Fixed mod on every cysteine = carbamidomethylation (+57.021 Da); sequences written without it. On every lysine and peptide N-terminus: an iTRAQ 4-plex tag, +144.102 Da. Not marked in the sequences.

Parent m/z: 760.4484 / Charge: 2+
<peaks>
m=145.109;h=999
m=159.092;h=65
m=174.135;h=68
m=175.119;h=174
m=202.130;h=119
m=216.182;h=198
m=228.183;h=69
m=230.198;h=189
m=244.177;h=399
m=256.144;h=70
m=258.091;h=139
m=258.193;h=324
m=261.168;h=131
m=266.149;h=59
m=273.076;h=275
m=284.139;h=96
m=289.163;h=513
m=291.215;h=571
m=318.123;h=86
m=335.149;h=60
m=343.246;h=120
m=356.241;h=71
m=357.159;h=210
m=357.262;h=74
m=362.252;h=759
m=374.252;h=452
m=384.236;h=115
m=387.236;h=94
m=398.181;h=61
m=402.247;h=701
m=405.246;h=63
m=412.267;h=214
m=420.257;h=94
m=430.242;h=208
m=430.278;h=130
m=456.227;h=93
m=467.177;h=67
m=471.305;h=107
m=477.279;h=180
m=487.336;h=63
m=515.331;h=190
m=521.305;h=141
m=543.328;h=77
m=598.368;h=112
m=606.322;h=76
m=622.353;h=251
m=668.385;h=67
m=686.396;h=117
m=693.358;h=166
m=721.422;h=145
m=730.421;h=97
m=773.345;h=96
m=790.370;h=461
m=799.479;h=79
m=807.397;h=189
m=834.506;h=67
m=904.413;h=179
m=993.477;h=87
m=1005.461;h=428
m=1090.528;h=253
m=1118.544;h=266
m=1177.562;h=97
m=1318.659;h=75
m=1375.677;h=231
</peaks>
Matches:
  LVNSQLVTTEK (99%)
Modified residues: only the fixed ones
Elemental formula: C61[13C]6H118N16[15N]2O21
Mass error: -2.5 ppm
Matched intensity: 32%
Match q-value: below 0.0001
Residues whose order the peaks leave open: S4-Q5
Peaks accounted for: y1 291.215 | y2 420.257 | y3 521.305 | y4 622.353 | y5 721.422 | y6 834.506 | b1 258.193 | b2 357.262 | b3 471.305 | b5 686.396 | b6 799.479 | y2-H2O 402.247 | b5-H2O 668.385 | a1 230.198 | whole tag 145.109

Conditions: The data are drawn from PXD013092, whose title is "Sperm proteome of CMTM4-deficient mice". Sample from Mus musculus. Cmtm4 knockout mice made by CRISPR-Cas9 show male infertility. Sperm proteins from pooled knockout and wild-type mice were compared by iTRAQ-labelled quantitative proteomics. The sample: material: sperm; itraq mix: Cmtm4 knockout and wild type. Protein cleavage by trypsin. Mass spectrometer used: Q Exactive.